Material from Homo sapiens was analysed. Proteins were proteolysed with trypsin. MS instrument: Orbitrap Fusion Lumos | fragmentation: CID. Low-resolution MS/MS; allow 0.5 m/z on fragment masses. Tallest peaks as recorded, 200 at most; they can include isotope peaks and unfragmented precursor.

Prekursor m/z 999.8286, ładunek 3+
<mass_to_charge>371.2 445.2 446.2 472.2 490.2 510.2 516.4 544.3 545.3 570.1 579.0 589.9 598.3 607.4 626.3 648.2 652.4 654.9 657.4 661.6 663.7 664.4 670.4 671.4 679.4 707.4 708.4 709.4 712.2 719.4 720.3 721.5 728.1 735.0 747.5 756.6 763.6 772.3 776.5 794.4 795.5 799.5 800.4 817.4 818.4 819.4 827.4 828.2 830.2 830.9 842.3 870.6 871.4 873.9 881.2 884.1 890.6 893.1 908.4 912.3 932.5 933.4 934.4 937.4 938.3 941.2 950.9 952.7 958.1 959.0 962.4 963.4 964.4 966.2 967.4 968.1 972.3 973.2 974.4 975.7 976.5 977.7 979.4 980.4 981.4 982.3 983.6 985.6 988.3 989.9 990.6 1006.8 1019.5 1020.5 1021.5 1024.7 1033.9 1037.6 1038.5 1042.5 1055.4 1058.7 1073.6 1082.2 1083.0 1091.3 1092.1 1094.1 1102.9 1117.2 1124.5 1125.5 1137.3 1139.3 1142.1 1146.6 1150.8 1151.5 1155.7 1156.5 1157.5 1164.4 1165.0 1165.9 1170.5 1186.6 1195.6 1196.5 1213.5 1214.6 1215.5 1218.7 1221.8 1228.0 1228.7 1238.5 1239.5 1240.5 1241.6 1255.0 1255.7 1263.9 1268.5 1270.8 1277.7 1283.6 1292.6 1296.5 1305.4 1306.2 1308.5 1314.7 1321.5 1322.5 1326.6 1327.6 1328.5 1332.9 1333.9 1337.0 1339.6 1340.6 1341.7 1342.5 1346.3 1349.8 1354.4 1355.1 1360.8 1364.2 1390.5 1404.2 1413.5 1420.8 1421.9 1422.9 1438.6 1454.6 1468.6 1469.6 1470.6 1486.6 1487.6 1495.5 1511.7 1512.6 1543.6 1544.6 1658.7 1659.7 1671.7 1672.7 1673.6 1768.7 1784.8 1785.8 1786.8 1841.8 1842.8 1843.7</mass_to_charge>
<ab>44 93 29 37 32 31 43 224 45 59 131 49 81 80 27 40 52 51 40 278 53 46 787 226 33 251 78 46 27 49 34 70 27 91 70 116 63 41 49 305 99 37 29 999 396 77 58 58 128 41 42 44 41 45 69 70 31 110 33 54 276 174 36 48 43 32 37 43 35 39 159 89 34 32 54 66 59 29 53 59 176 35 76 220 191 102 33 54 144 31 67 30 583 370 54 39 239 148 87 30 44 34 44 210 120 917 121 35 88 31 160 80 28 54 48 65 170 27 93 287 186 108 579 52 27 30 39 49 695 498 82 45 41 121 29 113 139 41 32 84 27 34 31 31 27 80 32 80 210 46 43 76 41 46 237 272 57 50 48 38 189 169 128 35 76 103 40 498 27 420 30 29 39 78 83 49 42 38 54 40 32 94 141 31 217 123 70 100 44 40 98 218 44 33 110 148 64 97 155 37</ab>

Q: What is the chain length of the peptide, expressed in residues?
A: Residues: 25.

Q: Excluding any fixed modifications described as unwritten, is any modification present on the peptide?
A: Yes. Mods: a TMT 6/10/11-plex tag on the N-terminus.

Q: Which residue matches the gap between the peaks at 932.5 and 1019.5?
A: Between the peaks lies a gap of 87.0, matching serine (S), for which the residue mass is 87.0.

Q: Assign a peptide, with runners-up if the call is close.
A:
1. [+229.1629]-SQVYSWGSNTFGQLGHSDFPTTVPR (almost certain, 99%)

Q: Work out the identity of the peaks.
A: y3 371.2; b2 445.2; b2 M+1 446.2; y4 472.2; b3 544.3; b3 M+1 545.3; y10^2 579.0; y11^2 607.4; y6-H2O 652.4; y6 670.4; y6 M+1 671.4; b4 707.4; b4 M+1 708.4; y14^2 756.6; b5 794.4; b5 M+1 795.5; y7 817.4; y7 M+1 818.4; y15^2 830.2; b14^2 893.1; y8 932.5; y8 M+1 933.4; y17^2 937.4; b6-H2O 962.4; b6 980.4; y9 1019.5; y9 M+1 1020.5; b17^2 1033.9; b7 1037.6; b7 M+1 1038.5; b18^2 1091.3; y20^2 1102.9; b8 1124.5; b8 M+1 1125.5; b19-H2O^2 1155.7; y10 1156.5; y10 M+1 1157.5; b19^2 1165.0; y11 1213.5; y11 M+1 1214.6; y22^2 1228.0; b9 1238.5; y12 1326.6; b10 1339.6; b10 M+1 1340.6; b23-H2O^2 or b23-NH3^2 1355.1; b11 1486.6; y14 1511.7; y14 M+1 1512.6; y15 1658.7; y15 M+1 1659.7; b13 1671.7; b14 1784.8; b14 M+1 1785.8; b15 1841.8